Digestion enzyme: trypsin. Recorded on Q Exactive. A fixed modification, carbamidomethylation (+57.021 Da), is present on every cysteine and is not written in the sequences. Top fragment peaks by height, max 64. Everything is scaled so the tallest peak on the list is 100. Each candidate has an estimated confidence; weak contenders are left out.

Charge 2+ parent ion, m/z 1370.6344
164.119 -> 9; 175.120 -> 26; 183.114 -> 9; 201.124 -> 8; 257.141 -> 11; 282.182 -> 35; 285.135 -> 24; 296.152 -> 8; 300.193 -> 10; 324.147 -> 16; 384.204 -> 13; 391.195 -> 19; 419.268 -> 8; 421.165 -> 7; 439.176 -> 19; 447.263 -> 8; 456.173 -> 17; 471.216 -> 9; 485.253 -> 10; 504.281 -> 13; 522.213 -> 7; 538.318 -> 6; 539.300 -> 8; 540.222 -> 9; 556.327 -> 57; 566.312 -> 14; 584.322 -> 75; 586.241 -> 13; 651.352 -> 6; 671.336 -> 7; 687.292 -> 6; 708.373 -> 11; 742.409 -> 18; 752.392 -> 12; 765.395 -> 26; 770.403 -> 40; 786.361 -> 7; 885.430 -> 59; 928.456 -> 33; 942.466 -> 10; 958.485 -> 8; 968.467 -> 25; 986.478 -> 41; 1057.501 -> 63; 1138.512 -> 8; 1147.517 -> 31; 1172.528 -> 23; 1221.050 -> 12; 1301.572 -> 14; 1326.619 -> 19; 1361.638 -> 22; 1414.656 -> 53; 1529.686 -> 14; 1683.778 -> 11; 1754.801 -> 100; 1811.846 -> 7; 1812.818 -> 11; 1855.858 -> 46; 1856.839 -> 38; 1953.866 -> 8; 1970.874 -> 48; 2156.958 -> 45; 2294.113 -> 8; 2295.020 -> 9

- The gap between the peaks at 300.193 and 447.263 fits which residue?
  Gap of 147.070 observed, consistent with residue mass 147.068 for phenylalanine (F).

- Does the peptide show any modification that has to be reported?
  Nope.

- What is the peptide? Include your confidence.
  VTVFHWDTPQDLEDEYGGFLSER
Probability correct: 99%
Alternatives: none found

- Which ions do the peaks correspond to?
  175.120	y(1)
391.195	y(3)
504.281	y(4)
651.352	y(5)
708.373	y(6)
765.395	y(7)
928.456	y(8)
1057.501	y(9)
1172.528	y(10)
1301.572	y(11)
1414.656	y(12)
1529.686	y(13)
1754.801	y(15)
1855.858	y(16)
1970.874	y(17)
2156.958	y(18)
1147.517	y(19)++
1221.050	y(20)++
201.124	b(2)
300.193	b(3)
447.263	b(4)
584.322	b(5)
770.403	b(6)
885.430	b(7)
986.478	b(8)
1326.619	b(11)
1683.778	b(14)
1812.818	b(15)
1138.512	y(19)-H2O++
183.114	b(2)-H2O
282.182	b(3)-H2O
566.312	b(5)-H2O
752.392	b(6)-H2O
968.467	b(8)-H2O
419.268	a(4)
556.327	a(5)
742.409	a(6)
958.485	a(8)
1361.638	p-H2O++
257.141	int(FH-CO)
285.135	int(FH)
296.152	int(HW-CO)
324.147	int(HW)
384.204	int(VFH)
439.176	int(HWD)
471.216	int(FHW)
485.253	int(TVFH)
540.222	int(HWDT)
586.241	int(FHWD)